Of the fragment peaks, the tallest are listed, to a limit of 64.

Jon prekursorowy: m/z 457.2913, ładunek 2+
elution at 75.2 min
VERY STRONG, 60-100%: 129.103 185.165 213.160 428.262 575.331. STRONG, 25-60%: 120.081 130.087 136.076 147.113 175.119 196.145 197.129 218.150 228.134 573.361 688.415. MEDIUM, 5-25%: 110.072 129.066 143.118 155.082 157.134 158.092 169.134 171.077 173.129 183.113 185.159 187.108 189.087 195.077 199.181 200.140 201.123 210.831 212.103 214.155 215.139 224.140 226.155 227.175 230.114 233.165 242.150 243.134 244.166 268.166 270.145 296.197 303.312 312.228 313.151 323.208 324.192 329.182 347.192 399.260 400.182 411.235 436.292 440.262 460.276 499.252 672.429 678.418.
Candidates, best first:
* QLVLLEAK (prob. 0.99)
Modified residues: none
Calculated monoisotopic mass: 912.5644 Da
Precursor mass error: +4.0 ppm
Explained intensity: 31%
Peaks accounted for: {"129.103": "y_1-18", "147.113": "y_1", "218.150": "y_2", "130.087": "y_1-17", "573.361": "y_5", "323.208": "b_3-18", "329.182": "y_3-18", "436.292": "b_4-18", "214.155": "a_2", "224.140": "b_2-18", "460.276": "y_4", "200.140": "y_2-18", "201.123": "y_2-17", "678.418": "b_6-18", "347.192": "y_3", "672.429": "y_6", "324.192": "b_3-17", "242.150": "b_2"}
Probably mixed in: AGVIFPVGR, 2+, precursor 458.28. Ions: b_2 129.066, y_1 175.119, b_3 228.134, y_4 428.262, y_5 575.331, y_6 688.415

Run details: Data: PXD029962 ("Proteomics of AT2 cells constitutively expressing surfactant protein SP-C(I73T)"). Material from Mus musculus was analysed. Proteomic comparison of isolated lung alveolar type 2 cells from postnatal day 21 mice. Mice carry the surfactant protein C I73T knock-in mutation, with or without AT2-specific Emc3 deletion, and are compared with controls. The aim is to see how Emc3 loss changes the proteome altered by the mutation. Conditions of this sample: strain: C57BL/6J; material: isolated lung alveolar type 2 cells; genotype: wild type (WT/CreERT). Digest: trypsin. The instrument was Q Exactive HF, and the fragmentation method was HCD.